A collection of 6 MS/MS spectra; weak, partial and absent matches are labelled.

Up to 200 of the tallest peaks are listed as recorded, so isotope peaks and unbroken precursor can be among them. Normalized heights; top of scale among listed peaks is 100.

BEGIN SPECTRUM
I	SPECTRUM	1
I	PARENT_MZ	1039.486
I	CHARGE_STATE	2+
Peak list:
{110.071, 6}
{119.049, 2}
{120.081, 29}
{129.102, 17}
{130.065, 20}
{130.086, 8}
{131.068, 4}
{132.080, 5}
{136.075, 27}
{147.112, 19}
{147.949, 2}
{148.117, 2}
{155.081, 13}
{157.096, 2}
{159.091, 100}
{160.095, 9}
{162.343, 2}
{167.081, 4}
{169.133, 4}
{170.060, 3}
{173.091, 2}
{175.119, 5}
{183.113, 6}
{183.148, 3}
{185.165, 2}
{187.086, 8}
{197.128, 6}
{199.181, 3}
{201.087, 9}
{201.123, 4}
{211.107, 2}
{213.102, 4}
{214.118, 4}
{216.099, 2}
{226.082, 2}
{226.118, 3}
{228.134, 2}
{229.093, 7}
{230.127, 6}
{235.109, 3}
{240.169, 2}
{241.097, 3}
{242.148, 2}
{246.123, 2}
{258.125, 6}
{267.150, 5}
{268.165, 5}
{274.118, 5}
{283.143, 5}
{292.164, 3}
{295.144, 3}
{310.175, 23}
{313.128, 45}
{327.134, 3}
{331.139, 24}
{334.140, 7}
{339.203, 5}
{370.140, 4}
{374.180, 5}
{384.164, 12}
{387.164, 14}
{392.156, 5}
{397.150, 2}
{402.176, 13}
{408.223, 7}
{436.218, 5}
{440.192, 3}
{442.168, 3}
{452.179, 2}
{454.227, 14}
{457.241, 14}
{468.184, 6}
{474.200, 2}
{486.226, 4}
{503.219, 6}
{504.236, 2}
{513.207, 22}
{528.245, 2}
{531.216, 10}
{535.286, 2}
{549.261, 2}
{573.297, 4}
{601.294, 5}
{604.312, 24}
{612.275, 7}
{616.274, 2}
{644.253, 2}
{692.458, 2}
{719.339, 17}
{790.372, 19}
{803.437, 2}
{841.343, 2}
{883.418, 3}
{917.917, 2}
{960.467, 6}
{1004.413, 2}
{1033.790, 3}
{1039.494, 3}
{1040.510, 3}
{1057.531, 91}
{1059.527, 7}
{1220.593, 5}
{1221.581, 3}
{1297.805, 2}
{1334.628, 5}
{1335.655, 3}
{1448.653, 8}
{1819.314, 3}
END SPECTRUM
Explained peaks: 147.112 -> y1 +K; 310.175 -> y2 +Y; 457.241 -> y3 +F; 604.312 -> y4 +F; 719.339 -> y5 +D; 790.372 -> y6 +A; 960.467 -> y8 +GI; 1057.531 -> y9 +P; 1220.593 -> y10 +Y; 1334.628 -> y11 +N; 331.139 -> b3 +GSW; 402.176 -> b4 +A; 531.216 -> b5 +E; 129.102 -> y1-H2O; 130.086 -> y1-NH3; 292.164 -> y2-H2O; 313.128 -> b3-H2O; 384.164 -> b4-H2O; 513.207 -> b5-H2O; 612.275 -> b6-H2O; 841.343 -> b8-NH3; 1004.413 -> b9-NH3; 374.180 -> a4; 503.219 -> a5; 155.081 -> int PG; 173.091 -> int AE-CO; 201.087 -> int AE; 214.118 -> int VN; 229.093 -> int NN; 230.127 -> int WA-CO; 242.148 -> int GIA; 246.123 -> int SW-CO; 258.125 -> int WA; 267.150 -> int FF-CO; 268.165 -> int PGI; 274.118 -> int SW; 295.144 -> int FF; 334.140 -> int ADF; 339.203 -> int PGIA; 387.164 -> int WAE; 392.156 -> int NNY; 454.227 -> int PGIAD; 601.294 -> int PGIADF; 120.081 -> immonium F; 136.075 -> immonium Y; 159.091 -> immonium W; 148.117 -> y1 iso1; 160.095 -> immonium W iso1
Ranking:
#1 GSWAEVNNYPGIADFFYK, 0.99
Share of listed intensity explained: 76%
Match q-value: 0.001
Termini: one end was not made by the enzyme
Residues whose order the peaks leave open: G1-W3, V6-N7, G11-I12

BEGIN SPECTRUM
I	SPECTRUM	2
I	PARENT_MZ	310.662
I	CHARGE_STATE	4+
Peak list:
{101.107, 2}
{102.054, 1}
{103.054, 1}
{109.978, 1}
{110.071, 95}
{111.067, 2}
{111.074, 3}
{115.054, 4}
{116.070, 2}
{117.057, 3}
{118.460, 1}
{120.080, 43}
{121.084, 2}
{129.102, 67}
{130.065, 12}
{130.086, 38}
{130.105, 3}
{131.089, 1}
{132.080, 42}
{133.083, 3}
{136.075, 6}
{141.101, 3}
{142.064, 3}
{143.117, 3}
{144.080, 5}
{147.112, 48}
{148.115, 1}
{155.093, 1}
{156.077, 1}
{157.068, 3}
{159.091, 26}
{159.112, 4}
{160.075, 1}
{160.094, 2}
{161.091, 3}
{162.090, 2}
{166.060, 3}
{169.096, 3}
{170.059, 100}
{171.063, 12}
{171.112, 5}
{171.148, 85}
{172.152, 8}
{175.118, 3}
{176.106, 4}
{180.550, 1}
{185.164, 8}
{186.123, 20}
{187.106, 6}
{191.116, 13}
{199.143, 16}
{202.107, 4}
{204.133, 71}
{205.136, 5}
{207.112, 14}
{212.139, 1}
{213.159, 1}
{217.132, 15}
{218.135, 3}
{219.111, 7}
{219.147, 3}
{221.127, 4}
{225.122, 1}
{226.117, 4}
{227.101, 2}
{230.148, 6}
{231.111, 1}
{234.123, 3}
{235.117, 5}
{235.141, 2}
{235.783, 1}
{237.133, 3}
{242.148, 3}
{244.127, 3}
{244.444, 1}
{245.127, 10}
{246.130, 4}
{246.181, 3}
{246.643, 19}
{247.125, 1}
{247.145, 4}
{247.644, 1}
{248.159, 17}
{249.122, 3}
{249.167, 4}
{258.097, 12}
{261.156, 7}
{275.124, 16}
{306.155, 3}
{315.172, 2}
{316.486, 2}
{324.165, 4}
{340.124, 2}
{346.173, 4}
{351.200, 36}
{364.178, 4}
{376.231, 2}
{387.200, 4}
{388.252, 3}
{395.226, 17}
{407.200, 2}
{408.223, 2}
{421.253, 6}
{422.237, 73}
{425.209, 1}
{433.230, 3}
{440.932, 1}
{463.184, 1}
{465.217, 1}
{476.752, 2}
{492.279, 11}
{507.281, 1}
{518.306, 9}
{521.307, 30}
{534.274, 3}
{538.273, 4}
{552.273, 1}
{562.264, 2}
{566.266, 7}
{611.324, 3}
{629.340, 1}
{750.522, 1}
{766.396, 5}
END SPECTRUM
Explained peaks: 147.112 -> y1 +K; 248.159 -> y2 +T; 395.226 -> y3 +F; 492.279 -> y4 +P; 246.643 -> y4++; 629.340 -> y5 +H; 315.172 -> y5++; 766.396 -> y6 +H; 433.230 -> y7++ +V; 476.752 -> y8++ +S; 129.102 -> y1-H2O; 130.086 -> y1-NH3; 230.148 -> y2-H2O; 116.070 -> y2-NH3++; 611.324 -> y5-H2O; 306.155 -> int SVH-H2O; 324.165 -> int SVH; 346.173 -> int PFT; 425.209 -> int TSVH; 101.107 -> immonium K; 110.071 -> immonium H; 120.080 -> immonium F; 159.091 -> immonium W; 111.074 -> immonium H iso1; 121.084 -> immonium F iso1; 130.105 -> y1-H2O iso1; 131.089 -> y1-NH3 iso1; 148.115 -> y1 iso1; 160.094 -> immonium W iso1; 247.145 -> y4++ iso1
Ranking:
#1 WTSVHHPFTK, 0.99
Share of listed intensity explained: 35%
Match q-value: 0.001
Residues whose order the peaks leave open: W1-T2

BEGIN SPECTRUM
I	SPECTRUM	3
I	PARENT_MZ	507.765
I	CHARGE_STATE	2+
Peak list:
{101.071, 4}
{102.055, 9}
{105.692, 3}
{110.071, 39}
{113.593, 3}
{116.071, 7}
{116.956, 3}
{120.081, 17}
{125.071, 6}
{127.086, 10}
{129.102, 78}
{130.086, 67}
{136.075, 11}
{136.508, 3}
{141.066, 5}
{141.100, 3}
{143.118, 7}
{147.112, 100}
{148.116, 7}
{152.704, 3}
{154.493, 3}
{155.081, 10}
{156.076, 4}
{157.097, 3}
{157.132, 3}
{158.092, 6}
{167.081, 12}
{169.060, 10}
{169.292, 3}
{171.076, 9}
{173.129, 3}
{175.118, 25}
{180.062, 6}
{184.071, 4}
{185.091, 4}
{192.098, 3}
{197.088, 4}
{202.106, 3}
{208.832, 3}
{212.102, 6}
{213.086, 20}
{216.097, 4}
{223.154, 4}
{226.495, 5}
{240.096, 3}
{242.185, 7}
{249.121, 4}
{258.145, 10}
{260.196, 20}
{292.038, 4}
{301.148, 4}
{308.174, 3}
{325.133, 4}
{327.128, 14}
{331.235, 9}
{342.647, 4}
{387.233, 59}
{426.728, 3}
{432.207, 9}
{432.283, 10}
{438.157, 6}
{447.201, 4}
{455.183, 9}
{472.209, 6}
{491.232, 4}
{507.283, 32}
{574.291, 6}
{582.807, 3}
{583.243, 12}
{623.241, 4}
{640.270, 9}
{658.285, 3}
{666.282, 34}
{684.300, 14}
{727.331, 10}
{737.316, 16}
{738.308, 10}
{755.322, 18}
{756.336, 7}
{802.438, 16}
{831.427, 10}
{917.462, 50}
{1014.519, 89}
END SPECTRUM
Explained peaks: 147.112 -> y1 +K; 260.196 -> y2 +I; 331.235 -> y3 +A; 432.283 -> y4 +T; 802.438 -> y7 +NQQ; 917.462 -> y8 +N[+0.9840]; 213.086 -> b2 +PN[+0.9840]; 327.128 -> b3 +N; 455.183 -> b4 +Q; 583.243 -> b5 +Q; 684.300 -> b6 +T; 755.322 -> b7 +A; 129.102 -> y1-H2O; 130.086 -> y1-NH3; 242.185 -> y2-H2O; 438.157 -> b4-NH3; 666.282 -> b6-H2O; 737.316 -> b7-H2O; 738.308 -> b7-NH3; 185.091 -> a2; 727.331 -> a7; 1014.519 -> precursor; 301.148 -> int QTA; 472.209 -> int NQQT; 101.071 -> immonium Q; 148.116 -> y1 iso1
Ranking:
#1 PN[+0.9840]NQQTAIK, 0.99
Share of listed intensity explained: 58%
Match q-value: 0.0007
Residues whose order the peaks leave open: none

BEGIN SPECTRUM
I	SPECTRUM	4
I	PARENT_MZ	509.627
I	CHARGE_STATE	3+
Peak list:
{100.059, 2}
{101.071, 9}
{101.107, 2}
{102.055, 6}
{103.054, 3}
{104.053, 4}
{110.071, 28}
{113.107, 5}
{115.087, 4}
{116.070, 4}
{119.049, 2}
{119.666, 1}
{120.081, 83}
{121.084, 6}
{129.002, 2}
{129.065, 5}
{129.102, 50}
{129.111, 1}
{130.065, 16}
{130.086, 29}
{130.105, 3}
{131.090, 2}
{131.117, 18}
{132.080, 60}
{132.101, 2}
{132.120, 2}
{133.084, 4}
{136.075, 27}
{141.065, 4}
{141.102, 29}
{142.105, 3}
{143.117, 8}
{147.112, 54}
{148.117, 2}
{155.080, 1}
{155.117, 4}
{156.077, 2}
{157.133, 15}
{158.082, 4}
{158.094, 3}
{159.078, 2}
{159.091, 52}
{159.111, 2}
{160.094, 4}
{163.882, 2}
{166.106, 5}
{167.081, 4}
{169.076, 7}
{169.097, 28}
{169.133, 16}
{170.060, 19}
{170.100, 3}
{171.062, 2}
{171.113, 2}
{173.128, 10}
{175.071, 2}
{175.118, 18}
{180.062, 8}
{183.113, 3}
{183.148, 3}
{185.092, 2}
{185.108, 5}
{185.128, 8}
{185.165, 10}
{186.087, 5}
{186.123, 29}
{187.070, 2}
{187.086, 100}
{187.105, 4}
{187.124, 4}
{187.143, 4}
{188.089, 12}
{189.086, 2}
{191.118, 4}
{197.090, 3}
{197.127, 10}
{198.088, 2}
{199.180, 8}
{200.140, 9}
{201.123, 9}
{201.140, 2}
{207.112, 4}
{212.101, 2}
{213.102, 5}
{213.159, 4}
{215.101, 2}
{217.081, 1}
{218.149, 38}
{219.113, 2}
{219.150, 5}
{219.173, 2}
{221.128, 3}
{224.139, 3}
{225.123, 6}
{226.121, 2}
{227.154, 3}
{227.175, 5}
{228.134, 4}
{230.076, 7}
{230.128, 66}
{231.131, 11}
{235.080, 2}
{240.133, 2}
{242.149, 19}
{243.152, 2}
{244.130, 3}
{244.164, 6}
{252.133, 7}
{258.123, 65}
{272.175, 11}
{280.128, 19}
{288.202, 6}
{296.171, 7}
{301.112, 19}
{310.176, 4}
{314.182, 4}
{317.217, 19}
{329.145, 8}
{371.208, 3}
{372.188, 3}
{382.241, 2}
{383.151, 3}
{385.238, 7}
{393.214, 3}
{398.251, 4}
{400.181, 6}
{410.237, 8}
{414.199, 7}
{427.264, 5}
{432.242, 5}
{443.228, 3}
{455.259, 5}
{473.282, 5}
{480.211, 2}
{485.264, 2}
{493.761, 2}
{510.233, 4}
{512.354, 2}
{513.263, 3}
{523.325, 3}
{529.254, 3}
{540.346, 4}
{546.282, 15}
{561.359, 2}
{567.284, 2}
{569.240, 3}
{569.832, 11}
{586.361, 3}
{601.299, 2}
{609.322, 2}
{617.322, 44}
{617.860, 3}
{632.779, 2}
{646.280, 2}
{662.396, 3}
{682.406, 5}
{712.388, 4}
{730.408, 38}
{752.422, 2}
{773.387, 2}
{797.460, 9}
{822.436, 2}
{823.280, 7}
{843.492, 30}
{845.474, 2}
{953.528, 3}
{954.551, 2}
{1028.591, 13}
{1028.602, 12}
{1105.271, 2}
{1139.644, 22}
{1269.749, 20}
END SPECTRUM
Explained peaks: 147.112 -> y1 +K; 218.149 -> y2 +A; 317.217 -> y3 +V; 159.111 -> y3++; 432.242 -> y4 +D; 546.282 -> y5 +N; 617.322 -> y6 +A; 730.408 -> y7 +L; 843.492 -> y8 +L; 1028.602 -> y9 +K[+57.0215]; 1269.749 -> y11 +LQ; 258.123 -> b2 +AW; 371.208 -> b3 +L; 797.460 -> b6 +QK[+57.0215]L; 129.102 -> y1-H2O; 130.086 -> y1-NH3; 200.140 -> y2-H2O; 201.123 -> y2-NH3; 529.254 -> y5-NH3; 712.388 -> y7-H2O; 1139.644 -> y10-NH3; 569.832 -> y10-H2O++; 230.128 -> a2; 301.112 -> int AND; 329.145 -> int NDV; 400.181 -> int ANDV; 414.199 -> int LAND; 427.264 -> int LQK[+57.0215]; 540.346 -> int LQK[+57.0215]L; 101.071 -> immonium Q; 101.107 -> immonium K; 159.091 -> immonium W; 131.090 -> y1-NH3 iso1; 148.117 -> y1 iso1; 160.094 -> immonium W iso1; 219.150 -> y2 iso1; 231.131 -> a2 iso1
Ranking:
#1 AWLQK[+57.0215]LLANDVAK, 0.75
#2 another sequence or form, 0.25

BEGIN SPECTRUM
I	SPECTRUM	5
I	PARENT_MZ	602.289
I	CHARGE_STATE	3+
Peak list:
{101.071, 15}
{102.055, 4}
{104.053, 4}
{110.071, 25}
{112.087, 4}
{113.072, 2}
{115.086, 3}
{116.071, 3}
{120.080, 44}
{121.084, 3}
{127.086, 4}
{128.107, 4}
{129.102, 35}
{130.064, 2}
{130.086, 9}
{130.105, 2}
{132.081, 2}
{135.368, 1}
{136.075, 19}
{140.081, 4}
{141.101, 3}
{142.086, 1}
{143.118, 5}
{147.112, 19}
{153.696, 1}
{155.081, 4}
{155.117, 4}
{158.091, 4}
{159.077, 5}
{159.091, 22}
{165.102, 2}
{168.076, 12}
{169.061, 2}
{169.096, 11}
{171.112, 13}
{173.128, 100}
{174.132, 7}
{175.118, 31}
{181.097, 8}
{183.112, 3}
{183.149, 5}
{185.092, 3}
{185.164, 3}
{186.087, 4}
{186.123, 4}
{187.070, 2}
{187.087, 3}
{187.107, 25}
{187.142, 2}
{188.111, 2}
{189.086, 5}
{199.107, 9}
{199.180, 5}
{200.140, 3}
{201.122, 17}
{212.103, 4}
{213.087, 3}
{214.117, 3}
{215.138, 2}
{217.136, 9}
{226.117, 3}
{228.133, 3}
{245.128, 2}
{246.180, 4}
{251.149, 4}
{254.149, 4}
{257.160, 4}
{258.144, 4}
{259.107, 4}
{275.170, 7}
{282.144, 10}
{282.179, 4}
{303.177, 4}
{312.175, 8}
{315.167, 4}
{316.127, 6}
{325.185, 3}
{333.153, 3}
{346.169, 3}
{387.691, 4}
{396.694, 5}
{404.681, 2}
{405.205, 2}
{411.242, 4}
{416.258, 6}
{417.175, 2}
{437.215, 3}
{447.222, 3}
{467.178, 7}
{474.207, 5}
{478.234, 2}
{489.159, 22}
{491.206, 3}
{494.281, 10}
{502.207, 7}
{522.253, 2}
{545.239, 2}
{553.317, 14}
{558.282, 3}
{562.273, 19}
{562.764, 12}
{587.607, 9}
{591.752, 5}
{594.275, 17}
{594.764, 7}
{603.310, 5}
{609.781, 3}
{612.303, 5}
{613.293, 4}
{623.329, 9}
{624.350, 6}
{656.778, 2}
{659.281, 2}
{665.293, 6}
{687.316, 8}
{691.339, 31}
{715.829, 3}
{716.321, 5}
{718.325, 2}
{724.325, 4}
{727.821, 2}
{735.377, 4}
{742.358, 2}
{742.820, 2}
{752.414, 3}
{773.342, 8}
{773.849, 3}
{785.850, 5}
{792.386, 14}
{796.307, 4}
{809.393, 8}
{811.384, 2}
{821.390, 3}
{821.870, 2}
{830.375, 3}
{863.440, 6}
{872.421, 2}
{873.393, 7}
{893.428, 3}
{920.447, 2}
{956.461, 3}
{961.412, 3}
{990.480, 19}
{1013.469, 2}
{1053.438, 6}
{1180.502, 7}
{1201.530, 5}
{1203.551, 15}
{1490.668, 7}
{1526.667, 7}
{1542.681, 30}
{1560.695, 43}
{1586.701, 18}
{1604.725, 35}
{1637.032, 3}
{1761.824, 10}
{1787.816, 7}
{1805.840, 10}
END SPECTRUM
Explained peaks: 175.118 -> y1 +R; 303.177 -> y2 +Q; 416.258 -> y3 +I; 553.317 -> y4 +H; 624.350 -> y5 +A; 752.414 -> y6 +Q; 1490.668 -> y12; 1604.725 -> y13 +N; 201.122 -> b2 +TV; 315.167 -> b3 +N; 1053.438 -> b9; 158.091 -> y1-NH3; 735.377 -> y6-NH3; 863.440 -> y7-H2O; 687.316 -> y11-H2O++; 1586.701 -> y13-H2O; 183.112 -> b2-H2O; 173.128 -> a2; 101.071 -> immonium Q; 102.055 -> immonium E; 110.071 -> immonium H; 112.087 -> immonium R-NH3; 174.132 -> a2 iso1
Ranking:
#1 TVNVELTEEQAHIQR, carrying a calcium ion in place of two protons (+37.947 Da) at an undetermined site, 0.90

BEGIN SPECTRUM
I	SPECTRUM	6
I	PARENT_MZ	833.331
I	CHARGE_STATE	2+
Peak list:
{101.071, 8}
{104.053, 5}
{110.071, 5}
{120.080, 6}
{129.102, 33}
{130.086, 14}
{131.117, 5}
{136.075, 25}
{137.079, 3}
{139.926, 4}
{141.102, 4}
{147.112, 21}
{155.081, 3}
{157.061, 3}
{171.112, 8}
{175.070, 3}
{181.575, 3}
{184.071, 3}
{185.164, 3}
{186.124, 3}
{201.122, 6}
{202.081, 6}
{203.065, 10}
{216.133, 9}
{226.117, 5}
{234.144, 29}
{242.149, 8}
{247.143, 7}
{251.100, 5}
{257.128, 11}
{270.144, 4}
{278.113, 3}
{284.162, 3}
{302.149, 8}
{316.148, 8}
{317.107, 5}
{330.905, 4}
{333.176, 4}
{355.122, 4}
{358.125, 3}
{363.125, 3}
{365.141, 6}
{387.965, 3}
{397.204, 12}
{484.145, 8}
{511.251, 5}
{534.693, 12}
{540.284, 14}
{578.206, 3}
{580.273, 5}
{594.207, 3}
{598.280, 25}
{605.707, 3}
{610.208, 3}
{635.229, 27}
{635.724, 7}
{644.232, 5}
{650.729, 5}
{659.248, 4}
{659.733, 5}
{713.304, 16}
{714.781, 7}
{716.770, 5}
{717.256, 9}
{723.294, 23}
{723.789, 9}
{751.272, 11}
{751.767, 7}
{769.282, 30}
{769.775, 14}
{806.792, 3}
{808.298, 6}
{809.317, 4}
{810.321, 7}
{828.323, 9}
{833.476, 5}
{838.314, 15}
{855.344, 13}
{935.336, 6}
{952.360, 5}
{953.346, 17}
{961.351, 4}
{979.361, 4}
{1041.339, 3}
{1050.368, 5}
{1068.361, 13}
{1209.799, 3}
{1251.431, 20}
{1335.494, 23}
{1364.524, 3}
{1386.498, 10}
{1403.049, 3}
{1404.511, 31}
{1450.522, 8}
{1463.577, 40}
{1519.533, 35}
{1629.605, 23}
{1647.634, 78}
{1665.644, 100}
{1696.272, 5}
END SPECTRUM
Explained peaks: 147.112 -> y1 +K; 234.144 -> y2 +S; 397.204 -> y3 +Y; 511.251 -> y4 +N; 598.280 -> y5 +S; 713.304 -> y6 +D; 828.323 -> y7 +D; 1463.577 -> y12; 203.065 -> b2 +SD; 316.148 -> b3 +L; 838.314 -> b7; 953.346 -> b8 +D; 1068.361 -> b9 +D; 1519.533 -> b13; 129.102 -> y1-H2O; 130.086 -> y1-NH3; 216.133 -> y2-H2O; 580.273 -> y5-H2O; 810.321 -> y7-H2O; 723.294 -> y12-H2O++; 935.336 -> b8-H2O; 1050.368 -> b9-H2O; 1251.431 -> b11-H2O; 175.070 -> a2; 1665.644 -> precursor; 317.107 -> int DSN; 365.141 -> int SNY; 101.071 -> immonium Q; 136.075 -> immonium Y; 137.079 -> immonium Y iso1; 723.789 -> y12-H2O++ iso1
Ranking:
#1 SDLQQDLDDSNYSK and a calcium ion in place of two protons (+37.947 Da), position not fixed by the fragments, 0.90

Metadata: Enzyme used for proteolysis: trypsin. Recorded on Q Exactive. The peak lists were processed by MaxQuant, which moves fragments of known charge to their 1+ m/z.